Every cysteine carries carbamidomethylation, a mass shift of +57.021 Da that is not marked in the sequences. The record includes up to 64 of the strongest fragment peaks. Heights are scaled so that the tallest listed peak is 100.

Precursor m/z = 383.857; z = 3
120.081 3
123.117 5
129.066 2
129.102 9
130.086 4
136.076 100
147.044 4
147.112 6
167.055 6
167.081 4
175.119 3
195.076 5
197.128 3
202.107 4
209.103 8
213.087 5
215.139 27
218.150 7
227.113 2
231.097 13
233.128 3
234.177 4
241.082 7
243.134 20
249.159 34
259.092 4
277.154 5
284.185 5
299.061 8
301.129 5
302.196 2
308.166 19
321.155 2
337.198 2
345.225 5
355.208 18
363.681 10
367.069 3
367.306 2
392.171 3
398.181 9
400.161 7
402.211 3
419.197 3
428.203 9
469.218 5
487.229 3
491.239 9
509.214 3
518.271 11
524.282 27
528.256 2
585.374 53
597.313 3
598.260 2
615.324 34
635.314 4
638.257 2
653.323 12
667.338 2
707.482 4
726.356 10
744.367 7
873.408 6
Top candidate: YLEEPYHAK (confidence 99%)
Calculated monoisotopic mass: 1148.5502 Da | Matched intensity: 64% | Order taken from the database: Y1-L2
Peak assignments:
imm(Y)	136.08
a2	249.16
y5	615.32
internal LE-CO	215.14
internal LE	243.13
y5²⁺	308.17
y3	355.21
internal EE-CO	231.10
y4	518.27
y6-H2O²⁺	363.68
y6-H2O	726.36
internal PYH	398.18
y7-H2O²⁺	428.20
y1-H2O	129.10
internal HA	209.10
y2	218.15
y6	744.37
internal EE-H2O	241.08
y7	873.41
y1	147.11
internal PYHA	469.22
b2	277.15
internal YH	301.13
y1-NH3	130.09
internal EE	259.09
y3-H2O	337.20

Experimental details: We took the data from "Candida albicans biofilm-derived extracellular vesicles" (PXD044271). In terms of species, the sample is from Candida albicans. Proteomic identification of proteins carried by extracellular vesicles isolated from 48-h biofilms of Candida albicans, used to study the vesicles' roles in caspofungin tolerance, biofilm detachment and proteolytic activity. The deposited run covers vesicles from strain SC5314. The sample: strain: SC5314; material: biofilm-derived extracellular vesicles; medium: RPMI 1640 with HEPES; time: 48 h biofilm growth. The proteins underwent trypsin digestion. Instrument = Q Exactive HF.